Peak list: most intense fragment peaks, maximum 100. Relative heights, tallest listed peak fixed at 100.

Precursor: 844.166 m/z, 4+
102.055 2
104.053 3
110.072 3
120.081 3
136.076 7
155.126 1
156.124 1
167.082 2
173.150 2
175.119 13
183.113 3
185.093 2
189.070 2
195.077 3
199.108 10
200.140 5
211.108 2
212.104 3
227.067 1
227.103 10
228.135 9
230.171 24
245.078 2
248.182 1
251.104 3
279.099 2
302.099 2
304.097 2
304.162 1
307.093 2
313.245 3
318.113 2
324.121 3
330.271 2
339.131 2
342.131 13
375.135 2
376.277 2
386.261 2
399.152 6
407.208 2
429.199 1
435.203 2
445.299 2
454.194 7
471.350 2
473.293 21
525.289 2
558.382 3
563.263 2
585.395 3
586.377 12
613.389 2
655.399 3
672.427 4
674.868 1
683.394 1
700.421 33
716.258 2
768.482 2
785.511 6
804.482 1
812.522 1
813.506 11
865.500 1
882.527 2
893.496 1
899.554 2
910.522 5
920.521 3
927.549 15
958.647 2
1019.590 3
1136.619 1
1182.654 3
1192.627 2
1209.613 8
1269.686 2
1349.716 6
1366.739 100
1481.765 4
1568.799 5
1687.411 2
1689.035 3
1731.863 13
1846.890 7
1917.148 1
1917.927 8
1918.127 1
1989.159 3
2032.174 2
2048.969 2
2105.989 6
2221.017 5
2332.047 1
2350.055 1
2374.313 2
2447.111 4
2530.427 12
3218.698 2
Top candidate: DK[+229.1629]LNINPEDGMADYSDPSYVK[+229.1629]QMER (prob. 95%)
Modifications: a TMT 6/10/11-plex tag on K2 and a TMT 6/10/11-plex tag on K21 | Calculated mass: 3372.6372 Da | Explained intensity: 81% | Bonds covered: 23 of 24 | Source protein: Cell division cycle 5-like protein (CDC5L, Q99459) | Protein's organism: Homo sapiens
Peak identities:
1366.739  y9+
700.421  b4+
230.171  tag ion
473.293  b2+
927.549  b6+
1731.863  y12+
175.119  y1+
342.131  int(PED)
586.377  b3+
813.506  b5+
199.108  int(PE-CO)
227.103  int(PE)
228.135  int(LN)
1917.927  y14+
136.076  immonium Y
1846.890  y13+
2105.989  y16+
785.511  a5+
399.152  int(PEDG)
1349.716  y9-NH3+
1568.799  y11+
910.522  b6-NH3+
200.140  int(LN-CO)
2221.017  y17+
2447.111  y19+
672.427  a4+
1481.765  y10+
920.521  y5+
251.104  int(YS)
104.053  immonium M
585.395  int(K[+229.1629]LN)
1182.654  y7+
324.121  int(PED-H2O)
1019.590  y6+
558.382  a3+
212.104  int(NP)
304.097  int(DGM)
1269.686  y8+
563.263  y4+
102.055  immonium E
375.135  int(DGMA)
445.299  a2+
185.093  int(PS)
245.078  int(ED)
471.350  int(K[+229.1629]L)
435.203  y3+
279.099  int(DY)
167.082  int(PS-H2O)
189.070  int(GM)
899.554  a6+
318.113  int(MAD)
2048.969  y15+
302.099  int(EDG)
304.162  y2+
2350.055  y18+
1136.619  b8-NH3+
683.394  b4-NH3+
2332.047  y18-H2O+
227.067  int(ED-H2O)
804.482  int(PSYVK[+229.1629])
674.868  y9-H2O++

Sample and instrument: Species of origin: Homo sapiens. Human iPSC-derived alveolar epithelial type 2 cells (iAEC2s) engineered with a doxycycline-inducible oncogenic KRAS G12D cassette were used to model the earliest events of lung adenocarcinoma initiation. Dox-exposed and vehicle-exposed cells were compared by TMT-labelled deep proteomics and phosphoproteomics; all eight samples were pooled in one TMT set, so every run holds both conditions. Recorded for this sample: strain: iPSC line with NKX2-1 GFP and SFTPC tdTomato reporters; material: iPSC-derived alveolar epithelial type 2 cells; genotype: doxycycline-inducible KRAS G12D in AAVS1; extract: whole proteome; tmt mix: doxycycline vs vehicle. Protease for the digest: trypsin. Data acquired on Q Exactive HF-X. Fragments with a clear isotope pattern were recalculated as singly charged ions.